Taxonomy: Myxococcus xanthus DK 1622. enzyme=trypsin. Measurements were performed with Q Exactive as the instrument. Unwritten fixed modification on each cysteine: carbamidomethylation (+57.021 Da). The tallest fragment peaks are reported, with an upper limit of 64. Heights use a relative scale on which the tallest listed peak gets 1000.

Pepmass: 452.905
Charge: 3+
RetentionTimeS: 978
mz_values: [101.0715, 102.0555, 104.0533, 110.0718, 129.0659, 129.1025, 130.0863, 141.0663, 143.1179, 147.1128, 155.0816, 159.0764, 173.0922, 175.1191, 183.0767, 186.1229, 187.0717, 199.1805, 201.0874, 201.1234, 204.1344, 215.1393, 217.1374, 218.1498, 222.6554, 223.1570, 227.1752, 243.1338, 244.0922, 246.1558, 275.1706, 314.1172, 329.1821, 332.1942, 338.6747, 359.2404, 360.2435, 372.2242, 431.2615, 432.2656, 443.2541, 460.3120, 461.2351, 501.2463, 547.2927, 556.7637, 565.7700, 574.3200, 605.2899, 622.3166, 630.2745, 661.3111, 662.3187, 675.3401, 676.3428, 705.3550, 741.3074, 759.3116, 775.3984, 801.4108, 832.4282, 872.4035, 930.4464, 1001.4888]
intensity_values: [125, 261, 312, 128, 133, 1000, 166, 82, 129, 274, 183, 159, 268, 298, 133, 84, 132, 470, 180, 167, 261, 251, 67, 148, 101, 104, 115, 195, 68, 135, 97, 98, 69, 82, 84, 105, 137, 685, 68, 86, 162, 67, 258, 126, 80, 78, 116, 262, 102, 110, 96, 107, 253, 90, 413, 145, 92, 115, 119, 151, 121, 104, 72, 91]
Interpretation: ILEAEGEKDPAGK
Conf.: 0.99
Molecular formula: C58H97N15O22
Theoretical neutral mass: 1355.6933 Da
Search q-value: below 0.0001
Protein's organism: Myxococcus xanthus
Neutral mass: 1355.693 Da
Fragment ions: 102.0555 (imm(E)) | 129.1025 (y1-H2O) | 130.0863 (y1-NH3) | 147.1128 (y1) | 186.1229 (y2-H2O) | 199.1805 (a2) | 204.1344 (y2) | 227.1752 (b2) | 275.1706 (y3) | 372.2242 (y4) | 501.2463 (y10(2+)) | 556.7637 (y11-H2O(2+)) | 565.7700 (y11(2+)) | 622.3166 (y12(2+)) | 801.4108 (y8) | 930.4464 (y9) | 1001.4888 (y10)